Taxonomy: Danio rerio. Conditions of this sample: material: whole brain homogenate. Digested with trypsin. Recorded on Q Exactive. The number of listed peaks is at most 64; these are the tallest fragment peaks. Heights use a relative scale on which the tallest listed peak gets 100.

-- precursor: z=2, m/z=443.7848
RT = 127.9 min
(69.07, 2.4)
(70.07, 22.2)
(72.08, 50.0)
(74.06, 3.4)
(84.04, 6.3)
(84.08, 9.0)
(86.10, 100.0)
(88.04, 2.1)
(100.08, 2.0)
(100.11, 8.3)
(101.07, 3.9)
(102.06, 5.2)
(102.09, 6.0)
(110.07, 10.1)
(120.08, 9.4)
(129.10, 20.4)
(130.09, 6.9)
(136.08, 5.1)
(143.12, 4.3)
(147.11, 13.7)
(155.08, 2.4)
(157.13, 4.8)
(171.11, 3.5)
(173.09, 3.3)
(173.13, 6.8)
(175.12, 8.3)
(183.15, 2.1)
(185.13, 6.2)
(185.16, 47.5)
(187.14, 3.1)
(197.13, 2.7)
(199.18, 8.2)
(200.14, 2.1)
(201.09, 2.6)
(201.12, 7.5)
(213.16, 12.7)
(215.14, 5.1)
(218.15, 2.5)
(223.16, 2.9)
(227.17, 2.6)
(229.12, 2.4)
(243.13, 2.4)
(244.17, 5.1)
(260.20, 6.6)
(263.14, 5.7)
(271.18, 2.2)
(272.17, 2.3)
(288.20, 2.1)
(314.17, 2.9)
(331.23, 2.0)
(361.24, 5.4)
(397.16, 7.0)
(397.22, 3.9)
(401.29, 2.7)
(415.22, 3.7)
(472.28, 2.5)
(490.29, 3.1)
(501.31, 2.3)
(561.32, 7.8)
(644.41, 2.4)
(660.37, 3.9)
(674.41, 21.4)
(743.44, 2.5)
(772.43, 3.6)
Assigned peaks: {"y1 +K": 147.11, "y2 +L": 260.20, "y3 +T": 361.24, "y4 +E": 490.29, "y5 +A": 561.32, "y6 +L": 674.41, "b2 +VI": 213.16, "y1-H2O": 129.10, "y1-NH3": 130.09, "y4-H2O": 472.28, "a2": 185.16, "int(LA-CO)": 157.13, "int(AE-CO)": 173.09, "int(LA)": 185.13, "int(TL-CO)": 187.14, "int(TL-H2O)": 197.13, "int(IL-CO)": 199.18, "int(AE)": 201.09, "int(TL)": 215.14, "int(IL)": 227.17, "int(LAE)": 314.17, "int(LAET)": 415.22, "imm. V": 72.08, "imm. T": 74.06, "imm. E-H2O": 84.04, "imm. K-NH3": 84.08, "imm. L/I": 86.10, "imm. E": 102.06}
Leading candidate: VILAETLK, secure
Theoretical neutral mass: 885.5535 Da
Error: +1.7 ppm
Matched intensity: 69%
From protein: Apolipoprotein Bb, tandem duplicate 1 isoform X1 (apobb.1, A0A8M2B7H0)
Protein positions: 2635-2642
Neutral mass: 885.555 Da
Stretches of unproven order: V1-I2